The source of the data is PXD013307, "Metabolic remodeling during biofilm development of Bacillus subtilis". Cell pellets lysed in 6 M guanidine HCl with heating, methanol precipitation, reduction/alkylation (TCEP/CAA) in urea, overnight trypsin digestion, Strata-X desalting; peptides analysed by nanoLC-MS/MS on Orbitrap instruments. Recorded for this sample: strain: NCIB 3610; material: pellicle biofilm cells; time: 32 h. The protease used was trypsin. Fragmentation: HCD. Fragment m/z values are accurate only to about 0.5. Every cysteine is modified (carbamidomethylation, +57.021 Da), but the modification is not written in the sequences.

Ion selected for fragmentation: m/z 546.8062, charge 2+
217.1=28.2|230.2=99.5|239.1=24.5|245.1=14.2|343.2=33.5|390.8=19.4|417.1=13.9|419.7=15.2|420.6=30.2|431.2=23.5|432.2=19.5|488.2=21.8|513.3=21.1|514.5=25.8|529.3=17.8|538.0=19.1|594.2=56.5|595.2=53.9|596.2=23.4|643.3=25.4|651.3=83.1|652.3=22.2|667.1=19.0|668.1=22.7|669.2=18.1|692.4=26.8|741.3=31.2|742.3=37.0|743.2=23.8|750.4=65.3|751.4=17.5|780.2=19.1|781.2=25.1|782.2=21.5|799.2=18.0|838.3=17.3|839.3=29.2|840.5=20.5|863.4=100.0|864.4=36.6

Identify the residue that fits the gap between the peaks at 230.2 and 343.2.
Observed difference: 113.0. Matching residue: leucine or isoleucine (L/I). Residue mass: 113.1.

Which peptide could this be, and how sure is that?
TQLVYAIER
Assignment confidence: 99%

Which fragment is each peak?
230.2: b2
343.2: b3
417.1: y3
488.2: y4
538.0: precursor-H2O++
651.3: y5
652.3: y5 isotope
750.4: y6
751.4: y6 isotope
863.4: y7
864.4: y7 isotope

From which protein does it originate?
Rho N-terminal domain protein (zpaF, S5DVY7), residues 32 to 40.

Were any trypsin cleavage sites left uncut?
No site was missed.

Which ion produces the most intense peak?
The signal at m/z 863.4 corresponds to y7, namely the last 7 residues (LVYAIER), charge 1+.

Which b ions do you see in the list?
b2 and b3.